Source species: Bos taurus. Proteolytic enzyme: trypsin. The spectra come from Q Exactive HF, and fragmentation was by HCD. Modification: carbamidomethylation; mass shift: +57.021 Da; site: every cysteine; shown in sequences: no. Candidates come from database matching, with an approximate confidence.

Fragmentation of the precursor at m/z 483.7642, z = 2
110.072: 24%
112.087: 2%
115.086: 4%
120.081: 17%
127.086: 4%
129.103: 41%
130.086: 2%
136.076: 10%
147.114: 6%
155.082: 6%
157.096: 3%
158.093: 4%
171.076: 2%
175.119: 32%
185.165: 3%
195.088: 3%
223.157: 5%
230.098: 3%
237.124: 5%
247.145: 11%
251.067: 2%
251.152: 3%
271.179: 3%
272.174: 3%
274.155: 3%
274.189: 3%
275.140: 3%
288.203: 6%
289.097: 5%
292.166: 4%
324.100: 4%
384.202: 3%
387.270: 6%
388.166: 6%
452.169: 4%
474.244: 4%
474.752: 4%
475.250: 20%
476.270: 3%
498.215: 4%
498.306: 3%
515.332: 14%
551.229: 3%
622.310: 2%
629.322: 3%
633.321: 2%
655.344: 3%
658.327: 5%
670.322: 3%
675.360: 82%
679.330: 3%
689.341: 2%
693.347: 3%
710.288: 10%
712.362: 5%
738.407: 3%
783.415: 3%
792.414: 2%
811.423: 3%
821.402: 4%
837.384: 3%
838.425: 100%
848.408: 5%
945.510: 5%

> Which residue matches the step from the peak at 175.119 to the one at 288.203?
Taking the difference yields 113.084, in agreement with leucine or isoleucine (L/I), residue mass 113.084.

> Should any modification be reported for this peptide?
None.

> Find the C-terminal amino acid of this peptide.
Arginine, R.

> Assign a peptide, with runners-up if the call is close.
KYCQVIR
Conf.: 99%

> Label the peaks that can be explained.
112.087 = immonium R-NH3, 136.076 = immonium Y, 158.093 = y1-NH3, 175.119 = y1, 271.179 = y2-NH3, 274.155 = b2-H2O, 275.140 = b2-NH3, 288.203 = y2, 289.097 = CQ internal, 292.166 = b2, 324.100 = YC internal, 387.270 = y3, 388.166 = CQV internal, 474.752 = precursor-H2O++, 475.250 = precursor-NH3++, 498.306 = y4-NH3, 515.332 = y4, 551.229 = YCQV internal, 658.327 = y5-NH3, 675.360 = y5, 679.330 = b5, 792.414 = b6, 821.402 = y6-NH3, 838.425 = y6

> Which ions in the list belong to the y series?
y1, y2, y3, y4, y5 and y6.